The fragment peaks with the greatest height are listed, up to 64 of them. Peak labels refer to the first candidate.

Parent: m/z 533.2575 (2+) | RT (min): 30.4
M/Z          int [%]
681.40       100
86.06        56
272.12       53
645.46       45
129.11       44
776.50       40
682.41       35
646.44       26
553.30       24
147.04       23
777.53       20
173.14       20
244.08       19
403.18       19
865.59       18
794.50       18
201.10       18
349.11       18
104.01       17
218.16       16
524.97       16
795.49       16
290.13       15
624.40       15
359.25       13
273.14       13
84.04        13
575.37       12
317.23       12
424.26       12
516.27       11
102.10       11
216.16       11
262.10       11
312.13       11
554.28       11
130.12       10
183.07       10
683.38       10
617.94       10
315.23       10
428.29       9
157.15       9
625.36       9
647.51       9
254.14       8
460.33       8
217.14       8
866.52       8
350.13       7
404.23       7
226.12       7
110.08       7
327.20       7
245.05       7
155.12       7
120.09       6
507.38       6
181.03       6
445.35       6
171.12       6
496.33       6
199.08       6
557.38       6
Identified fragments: 86.06: imm. L/I | 102.10: a1 | 104.01: imm. M | 129.11: y1-H2O | 147.04: y1 | 218.16: y2 | 262.10: a2 | 272.12: b2-H2O | 290.13: b2 | 317.23: y3 | 403.18: b3-H2O | 428.29: y4-NH3 | 445.35: y4 | 516.27: b4-H2O | 645.46: y6 | 776.50: y7 | 777.53: y7 13C
Peptide call: EC[Carbamidomethyl]MLSQVAK
Confidence: 0.99
Next best: n/a
Molecular formula: C43H76N12O15S2
Protein match: Uncharacterized protein (TGME49_263080, A0A125YLI0)
Order not fixed by the main ion series: E1-C2, L4-S5

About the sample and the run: In terms of species, the sample is from Toxoplasma gondii. The protease used was trypsin. MS instrument: Orbitrap Eclipse. Low-resolution MS/MS; allow 0.5 m/z on fragment masses.